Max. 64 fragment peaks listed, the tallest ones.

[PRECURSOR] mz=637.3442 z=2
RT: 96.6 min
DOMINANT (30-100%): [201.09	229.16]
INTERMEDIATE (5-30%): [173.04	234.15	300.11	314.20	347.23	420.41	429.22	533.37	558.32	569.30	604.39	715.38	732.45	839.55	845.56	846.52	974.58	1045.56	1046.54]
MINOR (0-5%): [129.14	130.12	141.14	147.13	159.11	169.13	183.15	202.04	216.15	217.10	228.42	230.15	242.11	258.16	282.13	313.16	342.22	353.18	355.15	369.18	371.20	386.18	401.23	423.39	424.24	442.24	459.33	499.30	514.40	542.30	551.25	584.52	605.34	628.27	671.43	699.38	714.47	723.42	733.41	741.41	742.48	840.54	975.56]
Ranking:
- DIAELQAWLSK [99%]
Theoretical neutral mass: 1272.6714 Da; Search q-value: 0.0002; Neutral mass: 1272.674 Da
Peak annotations: 147.13 = y1; 234.15 = y2; 347.23 = y3; 533.37 = y4; 604.39 = y5; 732.45 = y6; 845.56 = y7; 974.58 = y8; 1045.56 = y9; 229.16 = b2; 300.11 = b3; 429.22 = b4; 542.30 = b5; 741.41 = b7; 129.14 = y1-H2O; 216.15 = y2-H2O; 217.10 = y2-NH3; 714.47 = y6-H2O; 715.38 = y6-NH3; 282.13 = b3-H2O; 723.42 = b7-H2O; 201.09 = a2; 401.23 = a4; 159.11 = W immonium; 605.34 = y5 M+1; 733.41 = y6 M+1; 846.52 = y7 M+1; 975.56 = y8 M+1; 1046.54 = y9 M+1

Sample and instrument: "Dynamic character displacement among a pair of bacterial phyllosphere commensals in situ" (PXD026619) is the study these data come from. The study's record names Rhizobium sp. Leaf68 and Sphingomonas sp. Leaf257. Digestion enzyme: trypsin. Spectra were acquired by HCD fragmentation; the instrument was Orbitrap Fusion. The fragment scans are low resolution (about ±0.5 m/z).